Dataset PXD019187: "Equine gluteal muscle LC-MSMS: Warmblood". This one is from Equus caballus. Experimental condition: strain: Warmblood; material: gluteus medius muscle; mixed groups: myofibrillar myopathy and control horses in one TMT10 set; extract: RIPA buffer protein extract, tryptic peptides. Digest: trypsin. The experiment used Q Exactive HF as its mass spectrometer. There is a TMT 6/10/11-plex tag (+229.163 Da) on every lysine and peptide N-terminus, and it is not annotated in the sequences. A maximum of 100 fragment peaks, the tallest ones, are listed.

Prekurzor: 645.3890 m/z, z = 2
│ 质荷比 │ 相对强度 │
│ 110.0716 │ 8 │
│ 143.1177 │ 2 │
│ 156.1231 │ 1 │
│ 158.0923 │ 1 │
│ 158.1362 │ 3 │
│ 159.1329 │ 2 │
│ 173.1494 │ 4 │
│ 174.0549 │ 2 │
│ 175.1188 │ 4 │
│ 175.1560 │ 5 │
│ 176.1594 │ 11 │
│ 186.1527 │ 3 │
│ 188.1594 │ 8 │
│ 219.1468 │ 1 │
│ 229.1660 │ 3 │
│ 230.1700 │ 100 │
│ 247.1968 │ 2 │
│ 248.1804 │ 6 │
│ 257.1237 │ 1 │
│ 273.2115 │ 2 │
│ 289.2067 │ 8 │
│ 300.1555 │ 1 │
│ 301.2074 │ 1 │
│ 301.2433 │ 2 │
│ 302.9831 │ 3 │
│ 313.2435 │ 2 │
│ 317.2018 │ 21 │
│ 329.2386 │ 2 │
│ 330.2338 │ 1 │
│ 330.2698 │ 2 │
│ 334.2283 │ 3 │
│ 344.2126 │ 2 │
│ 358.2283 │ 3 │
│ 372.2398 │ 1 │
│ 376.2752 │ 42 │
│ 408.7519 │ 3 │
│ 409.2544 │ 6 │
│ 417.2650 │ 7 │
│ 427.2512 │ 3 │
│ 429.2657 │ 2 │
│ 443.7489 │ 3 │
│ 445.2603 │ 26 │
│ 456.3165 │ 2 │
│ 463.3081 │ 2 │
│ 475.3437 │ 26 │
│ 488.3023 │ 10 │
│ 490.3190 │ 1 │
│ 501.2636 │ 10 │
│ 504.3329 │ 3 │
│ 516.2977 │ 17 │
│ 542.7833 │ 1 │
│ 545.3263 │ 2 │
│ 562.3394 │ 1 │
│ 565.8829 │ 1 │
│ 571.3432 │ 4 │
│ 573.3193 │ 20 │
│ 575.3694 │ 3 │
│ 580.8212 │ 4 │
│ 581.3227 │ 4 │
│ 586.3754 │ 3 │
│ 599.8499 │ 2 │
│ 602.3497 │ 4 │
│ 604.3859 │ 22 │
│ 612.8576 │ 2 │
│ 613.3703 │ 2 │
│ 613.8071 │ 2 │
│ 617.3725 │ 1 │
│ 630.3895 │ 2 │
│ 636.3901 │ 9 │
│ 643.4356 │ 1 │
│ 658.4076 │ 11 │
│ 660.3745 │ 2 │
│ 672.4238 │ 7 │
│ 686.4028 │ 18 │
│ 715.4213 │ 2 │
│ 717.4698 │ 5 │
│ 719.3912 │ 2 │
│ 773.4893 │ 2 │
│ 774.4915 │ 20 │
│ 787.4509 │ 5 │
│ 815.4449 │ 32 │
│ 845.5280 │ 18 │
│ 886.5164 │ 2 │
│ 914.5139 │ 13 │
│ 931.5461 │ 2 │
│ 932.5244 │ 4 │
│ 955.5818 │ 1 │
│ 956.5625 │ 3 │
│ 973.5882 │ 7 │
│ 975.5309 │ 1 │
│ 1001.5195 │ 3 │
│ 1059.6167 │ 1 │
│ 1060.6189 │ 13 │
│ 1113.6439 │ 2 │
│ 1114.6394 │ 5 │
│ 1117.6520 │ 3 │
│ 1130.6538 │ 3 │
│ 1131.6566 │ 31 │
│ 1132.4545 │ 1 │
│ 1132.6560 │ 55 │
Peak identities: y1+ 376.2752 | y2+ 475.3437 | y3+ 604.3859 | y4+ 717.4698 | y5+ 774.4915 | y6+ 845.5280 | y7+ 973.5882 | b1+ 317.2018 | b2+ 445.2603 | b3+ 516.2977 | b4+ 573.3193 | b5+ 686.4028 | b6+ 815.4449 | b7+ 914.5139 | y3-H2O+ 586.3754 | y7-H2O+ 955.5818 | y7-NH3+ 956.5625 | b2-H2O+ 427.2512 | a1+ 289.2067 | a2+ 417.2650 | a3+ 488.3023 | a4+ 545.3263 | a5+ 658.4076 | a6+ 787.4509 | a7+ 886.5164 | prec-H2O++ 636.3901 | internal-QAG 257.1237 | internal-GIE 300.1555 | tag ion 230.1700
Proposed peptides:
  SQAGIEVK (99%)
PTMs: only the fixed ones; Molecular formula: C51[13C]8H102N12[15N]2O17; Calculated mass: 1288.7756 Da; Cleavages seen: 7 of 7; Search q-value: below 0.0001; Order not fixed by the main ion series: none